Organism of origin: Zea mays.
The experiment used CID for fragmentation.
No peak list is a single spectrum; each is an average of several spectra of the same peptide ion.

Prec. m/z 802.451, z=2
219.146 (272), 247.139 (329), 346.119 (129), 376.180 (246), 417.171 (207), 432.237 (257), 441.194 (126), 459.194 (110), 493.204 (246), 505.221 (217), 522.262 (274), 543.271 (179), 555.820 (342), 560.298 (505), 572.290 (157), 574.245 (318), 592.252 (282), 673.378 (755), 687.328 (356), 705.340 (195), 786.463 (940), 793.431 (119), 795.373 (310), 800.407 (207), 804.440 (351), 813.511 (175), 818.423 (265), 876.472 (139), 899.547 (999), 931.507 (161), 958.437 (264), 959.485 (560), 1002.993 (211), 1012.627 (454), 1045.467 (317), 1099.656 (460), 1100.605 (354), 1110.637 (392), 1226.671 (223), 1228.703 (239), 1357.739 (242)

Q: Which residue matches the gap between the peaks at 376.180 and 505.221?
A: A residue mass of 129.043, that of glutamate (E), matches the observed gap of 129.041.

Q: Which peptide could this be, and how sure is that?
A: FVEESILLLQEVGK
Conf.: confident

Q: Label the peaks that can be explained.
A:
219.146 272 a2
247.139 329 b2
346.119 129 internal-EES
376.180 246 b3
417.171 207 ?
432.237 257 y4
441.194 126 ?
459.194 110 ?
493.204 246 ?
505.221 217 b4
522.262 274 ?
543.271 179 y5-NH3
555.820 342 ?
560.298 505 y5
572.290 157 ?
574.245 318 b5-H2O
592.252 282 b5
673.378 755 y6
687.328 356 b6-H2O
705.340 195 b6
786.463 940 y7
793.431 119 prec-H2O++
795.373 310 ?
800.407 207 b7-H2O
804.440 351 ?
813.511 175 ?
818.423 265 b7
876.472 139 ?
899.547 999 y8
931.507 161 b8
958.437 264 ?
959.485 560 ?
1002.993 211 ?
1012.627 454 y9
1045.467 317 ?
1099.656 460 y10
1100.605 354 ?
1110.637 392 ?
1226.671 223 ?
1228.703 239 y11
1357.739 242 y12

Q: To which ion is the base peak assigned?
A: m/z: 899.547 | Ion: y8 | Description: the last 8 residues (LLLQEVGK), charge 1+

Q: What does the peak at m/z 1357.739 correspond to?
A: m/z 1357.739 represents y12, namely the last 12 residues (EESILLLQEVGK), charge 1+.

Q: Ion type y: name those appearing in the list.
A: y4, y5, y6, y7, y8, y9, y10, y11 and y12.

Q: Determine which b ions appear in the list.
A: b2, b3, b4, b5, b6, b7 and b8.